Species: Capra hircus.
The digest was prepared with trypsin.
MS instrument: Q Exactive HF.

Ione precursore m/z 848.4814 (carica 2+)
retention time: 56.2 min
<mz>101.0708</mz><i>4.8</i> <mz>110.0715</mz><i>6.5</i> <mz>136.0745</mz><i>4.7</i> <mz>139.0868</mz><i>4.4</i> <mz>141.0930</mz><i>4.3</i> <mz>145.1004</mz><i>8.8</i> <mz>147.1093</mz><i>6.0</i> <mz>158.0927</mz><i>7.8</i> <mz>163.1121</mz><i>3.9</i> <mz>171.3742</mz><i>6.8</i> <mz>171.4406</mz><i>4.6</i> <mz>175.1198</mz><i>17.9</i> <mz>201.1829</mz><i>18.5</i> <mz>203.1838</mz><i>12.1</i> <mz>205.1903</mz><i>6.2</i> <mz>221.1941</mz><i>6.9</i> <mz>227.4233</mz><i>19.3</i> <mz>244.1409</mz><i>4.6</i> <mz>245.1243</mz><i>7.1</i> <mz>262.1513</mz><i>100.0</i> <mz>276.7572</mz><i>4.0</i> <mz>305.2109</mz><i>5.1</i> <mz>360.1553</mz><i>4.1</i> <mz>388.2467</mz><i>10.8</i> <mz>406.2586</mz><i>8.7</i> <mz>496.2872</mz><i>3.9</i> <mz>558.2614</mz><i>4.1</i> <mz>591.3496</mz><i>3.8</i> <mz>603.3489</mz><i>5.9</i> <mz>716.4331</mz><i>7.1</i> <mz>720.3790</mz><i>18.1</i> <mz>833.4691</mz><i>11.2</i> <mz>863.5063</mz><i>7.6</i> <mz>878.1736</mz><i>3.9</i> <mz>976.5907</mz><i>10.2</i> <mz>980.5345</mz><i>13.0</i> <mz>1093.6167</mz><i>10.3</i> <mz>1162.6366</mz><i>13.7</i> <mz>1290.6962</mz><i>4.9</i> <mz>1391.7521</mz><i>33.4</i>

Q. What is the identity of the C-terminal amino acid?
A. Arginine (R)

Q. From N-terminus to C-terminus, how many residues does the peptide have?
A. 12 residues in total.

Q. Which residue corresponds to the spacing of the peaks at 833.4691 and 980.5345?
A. The two peaks differ by 147.0654; this matches phenylalanine (F), residue mass 147.0684.

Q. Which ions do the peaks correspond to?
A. 175.1198: y1 +R, 262.1513: y2 +S, 603.3489: y5 +LLD, 716.4331: y6 +L, 863.5063: y7 +F, 976.5907: y8 +L, 1162.6366: y10 +GE, 1290.6962: y11 +Q, 406.2586: b1 +[iTRAQ8plex]-T, 591.3496: b3 +QG, 720.3790: b4 +E, 833.4691: b5 +L, 980.5345: b6 +F, 1093.6167: b7 +L, 158.0927: y1-17, 244.1409: y2-18, 245.1243: y2-17, 360.1553: y3-17, 101.0708: Q immonium, 305.2109: whole tag

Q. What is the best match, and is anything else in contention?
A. [iTRAQ8plex]-TQGELFLLLDSR, probability 0.99

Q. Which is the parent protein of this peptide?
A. Superkiller complex protein 2 (SKIC2, A0A452EEJ2), residues 499 to 510.